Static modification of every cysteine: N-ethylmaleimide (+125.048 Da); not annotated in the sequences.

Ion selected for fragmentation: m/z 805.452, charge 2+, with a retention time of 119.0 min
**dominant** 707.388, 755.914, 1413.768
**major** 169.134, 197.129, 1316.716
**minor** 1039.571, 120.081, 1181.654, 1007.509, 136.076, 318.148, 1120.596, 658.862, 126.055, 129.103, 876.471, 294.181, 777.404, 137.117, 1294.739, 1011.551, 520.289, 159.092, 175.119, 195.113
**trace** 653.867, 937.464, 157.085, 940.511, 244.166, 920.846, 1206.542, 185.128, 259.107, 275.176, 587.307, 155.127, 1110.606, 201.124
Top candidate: VPPPVIMVQNVNFR
P(correct): 0.99
Alternatives: none
Mods: none
Matched intensity: 75%
Cleavages seen: 8 of 13
Precursor neutral mass: 1608.889 Da
Explained peaks: 120.081 (Imm-F), 169.134 (a_2+), 175.119 (y_1+), 195.113 (internal PP), 197.129 (b_2+), 294.181 (b_3+), 658.862 (y_11++), 707.388 (y_12++), 755.914 (y_13++), 777.404 (y_6+), 876.471 (y_7+), 1007.509 (y_8+), 1120.596 (y_9+), 1316.716 (y_11+), 1413.768 (y_12+)

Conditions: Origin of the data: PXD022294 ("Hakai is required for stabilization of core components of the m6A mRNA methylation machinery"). Species sampled: Drosophila melanogaster. Recorded for this sample: strain: S2R+; material: cells; silac mix: Hakai knockdown (heavy) vs lacZ control knockdown (light), forward. Proteins were digested with trypsin. These are HCD spectra acquired on Q Exactive Plus.